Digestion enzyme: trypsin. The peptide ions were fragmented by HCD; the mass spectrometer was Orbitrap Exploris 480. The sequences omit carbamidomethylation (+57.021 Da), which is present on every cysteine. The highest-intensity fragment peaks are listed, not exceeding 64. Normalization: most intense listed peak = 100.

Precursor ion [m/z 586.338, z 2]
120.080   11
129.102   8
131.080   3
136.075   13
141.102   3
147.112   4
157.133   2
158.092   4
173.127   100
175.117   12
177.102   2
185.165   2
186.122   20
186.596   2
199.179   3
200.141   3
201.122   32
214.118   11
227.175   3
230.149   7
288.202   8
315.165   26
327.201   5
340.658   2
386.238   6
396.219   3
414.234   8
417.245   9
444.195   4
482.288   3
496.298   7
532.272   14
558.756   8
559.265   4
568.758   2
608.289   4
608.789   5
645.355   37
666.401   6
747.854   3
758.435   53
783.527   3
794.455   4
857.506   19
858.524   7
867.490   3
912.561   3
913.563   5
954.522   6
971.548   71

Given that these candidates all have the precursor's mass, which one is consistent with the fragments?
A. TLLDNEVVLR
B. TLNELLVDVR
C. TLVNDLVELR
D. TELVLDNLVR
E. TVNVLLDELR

Select E (TVNVLLDELR). Matched b and y fragment ions: 2 for A, 1 for B, 3 for C, 1 for D and 11 for E.

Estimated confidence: secure
Labelled peaks: 175.12 -> y1 | 288.20 -> y2 | 417.25 -> y3 | 532.27 -> y4 | 645.36 -> y5 | 758.44 -> y6 | 857.51 -> y7 | 971.55 -> y8 | 201.12 -> b2 | 315.17 -> b3 | 414.23 -> b4 | 158.09 -> y1-NH3 | 954.52 -> y8-NH3 | 396.22 -> b4-H2O | 173.13 -> a2 | 386.24 -> a4 | 186.12 -> internal VN-CO | 199.18 -> internal LL-CO | 214.12 -> internal VN | 227.18 -> internal LL | 327.20 -> internal NVL